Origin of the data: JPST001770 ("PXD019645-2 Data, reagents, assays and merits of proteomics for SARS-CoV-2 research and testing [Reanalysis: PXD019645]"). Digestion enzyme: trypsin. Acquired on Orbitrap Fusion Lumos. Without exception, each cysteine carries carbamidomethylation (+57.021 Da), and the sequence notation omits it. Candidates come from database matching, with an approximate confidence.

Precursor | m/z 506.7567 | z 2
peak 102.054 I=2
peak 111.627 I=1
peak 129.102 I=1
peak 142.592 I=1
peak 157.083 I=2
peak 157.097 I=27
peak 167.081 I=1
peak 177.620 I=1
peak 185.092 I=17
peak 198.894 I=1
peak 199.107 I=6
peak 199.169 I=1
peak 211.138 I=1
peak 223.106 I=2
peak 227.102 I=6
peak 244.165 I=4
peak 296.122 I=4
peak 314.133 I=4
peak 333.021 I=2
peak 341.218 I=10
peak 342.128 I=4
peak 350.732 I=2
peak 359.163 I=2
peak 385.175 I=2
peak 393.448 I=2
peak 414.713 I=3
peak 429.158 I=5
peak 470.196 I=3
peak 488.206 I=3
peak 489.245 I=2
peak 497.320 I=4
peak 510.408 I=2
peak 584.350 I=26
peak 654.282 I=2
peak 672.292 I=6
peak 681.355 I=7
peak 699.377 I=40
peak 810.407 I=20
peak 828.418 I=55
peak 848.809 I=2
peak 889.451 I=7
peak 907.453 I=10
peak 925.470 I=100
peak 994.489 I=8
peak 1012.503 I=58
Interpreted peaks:
ion	m/z
y2	244.17
y3	341.22
y4	497.32
y5	584.35
y6	699.38
y7	828.42
y7²⁺	414.71
y8	925.47
b2	185.09
b3	314.13
b4	429.16
b6	672.29
b7²⁺	385.18
y1-H2O	129.10
y7-H2O	810.41
y8-H2O	907.45
b2-H2O	167.08
b3-H2O	296.12
b6-H2O	654.28
a2	157.10
p	1012.50
int. PE-CO	199.11
int. PE	227.10
int. PED	342.13
int. EDSR	488.21
immonium E	102.05
Top hit: SPEDSRPPK - 0.99
Modified residues: none | Error: +0.3 ppm | Backbone bonds with an ion: 7 of 8 | Order not shown by the fragments: P8-K9